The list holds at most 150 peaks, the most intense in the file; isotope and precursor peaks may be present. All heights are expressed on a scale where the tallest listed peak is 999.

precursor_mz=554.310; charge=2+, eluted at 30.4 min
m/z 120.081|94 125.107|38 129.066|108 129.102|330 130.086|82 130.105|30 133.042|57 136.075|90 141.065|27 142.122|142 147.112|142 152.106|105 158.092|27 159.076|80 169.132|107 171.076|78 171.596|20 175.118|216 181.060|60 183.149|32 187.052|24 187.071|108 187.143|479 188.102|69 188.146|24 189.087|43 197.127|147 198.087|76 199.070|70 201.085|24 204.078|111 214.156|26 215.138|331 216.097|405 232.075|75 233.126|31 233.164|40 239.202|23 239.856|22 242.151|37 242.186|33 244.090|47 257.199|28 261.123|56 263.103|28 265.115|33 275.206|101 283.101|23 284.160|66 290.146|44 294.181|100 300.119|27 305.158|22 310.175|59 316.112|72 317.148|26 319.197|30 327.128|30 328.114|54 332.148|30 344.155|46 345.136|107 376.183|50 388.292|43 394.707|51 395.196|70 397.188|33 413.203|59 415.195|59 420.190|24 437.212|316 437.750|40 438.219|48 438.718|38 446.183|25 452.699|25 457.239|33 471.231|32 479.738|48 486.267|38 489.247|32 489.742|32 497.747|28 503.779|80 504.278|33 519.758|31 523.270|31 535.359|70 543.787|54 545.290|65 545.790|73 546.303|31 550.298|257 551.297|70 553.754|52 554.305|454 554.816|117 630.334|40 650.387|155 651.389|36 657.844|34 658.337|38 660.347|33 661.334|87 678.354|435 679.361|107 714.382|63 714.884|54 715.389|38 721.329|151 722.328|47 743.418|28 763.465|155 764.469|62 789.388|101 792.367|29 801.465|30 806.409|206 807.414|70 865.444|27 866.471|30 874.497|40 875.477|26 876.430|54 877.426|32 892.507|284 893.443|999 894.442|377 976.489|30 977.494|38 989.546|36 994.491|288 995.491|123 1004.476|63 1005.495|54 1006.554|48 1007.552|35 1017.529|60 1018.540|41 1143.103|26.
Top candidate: TNEIDFLKK - 0.90
Modified residues: none
Monoisotopic mass: 1106.5972 Da
From protein: Uncharacterized protein C05D11.1 (C05D11.1, P48053)
Protein positions: 419-427
Protein's organism: Caenorhabditis elegans
Measured neutral mass: 1106.605 Da
What each peak is:
imm. F	120.081
y1-H2O	129.102
y1-NH3	130.086
y1-H2O isotope	130.105
y1	147.112
a2	188.102
b2-H2O	198.087
b2-NH3	199.070
b2	216.097
y2	275.206
a3	317.148
b3-H2O	327.128
b3-NH3	328.114
b3	345.136
IDF internal	376.183
y3	388.292
y7-H2O^2	437.750
y8^2	503.779
DFLK internal	504.278
y4	535.359
parent-NH3^2	545.790
parent^2	554.305
y5	650.387
y5 isotope	651.389
y6	763.465
y6 isotope	764.469
y7-H2O	874.497
y7-NH3	875.477
y7	892.507
y8	1006.554
y8 isotope	1007.552

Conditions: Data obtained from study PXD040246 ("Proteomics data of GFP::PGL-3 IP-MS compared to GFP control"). Sample origin: Caenorhabditis elegans. Sample conditions: material: embryos; treatment: heat stress (26 °C); extract: GFP-Trap immunoprecipitation. Proteolysis: trypsin. Spectra were acquired by HCD fragmentation; the instrument was Orbitrap Exploris 480.